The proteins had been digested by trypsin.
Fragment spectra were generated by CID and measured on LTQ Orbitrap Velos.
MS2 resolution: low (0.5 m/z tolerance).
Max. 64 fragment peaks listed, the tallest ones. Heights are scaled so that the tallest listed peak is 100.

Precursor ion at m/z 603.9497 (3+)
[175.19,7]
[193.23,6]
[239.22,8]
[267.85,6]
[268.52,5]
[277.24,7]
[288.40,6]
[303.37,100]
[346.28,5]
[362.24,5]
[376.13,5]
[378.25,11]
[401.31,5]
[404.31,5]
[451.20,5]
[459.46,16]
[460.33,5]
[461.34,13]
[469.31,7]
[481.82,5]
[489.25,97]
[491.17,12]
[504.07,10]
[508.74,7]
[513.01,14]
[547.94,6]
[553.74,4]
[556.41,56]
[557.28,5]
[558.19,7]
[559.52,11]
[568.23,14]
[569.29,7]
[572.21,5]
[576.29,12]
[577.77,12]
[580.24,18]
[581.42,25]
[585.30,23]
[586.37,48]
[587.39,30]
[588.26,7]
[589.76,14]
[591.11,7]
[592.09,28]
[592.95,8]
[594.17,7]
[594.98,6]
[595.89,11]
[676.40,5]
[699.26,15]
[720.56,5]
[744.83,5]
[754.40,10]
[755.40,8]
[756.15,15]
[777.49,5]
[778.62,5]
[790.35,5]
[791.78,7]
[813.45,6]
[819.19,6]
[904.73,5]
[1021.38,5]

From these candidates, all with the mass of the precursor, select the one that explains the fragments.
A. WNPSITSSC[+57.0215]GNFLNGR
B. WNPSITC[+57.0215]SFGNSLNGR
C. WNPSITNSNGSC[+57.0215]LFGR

WNPSITSSC[+57.0215]GNFLNGR, choice A.

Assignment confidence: firm, 99%
Assigned peaks:
175.19	y1
346.28	y3
459.46	y4
460.33	y4 isotope
469.31	y8 2+
513.01	y9 2+
556.41	y10 2+
580.24	b5-H2O
676.40	b12 2+
699.26	b6
720.56	y6
777.49	y7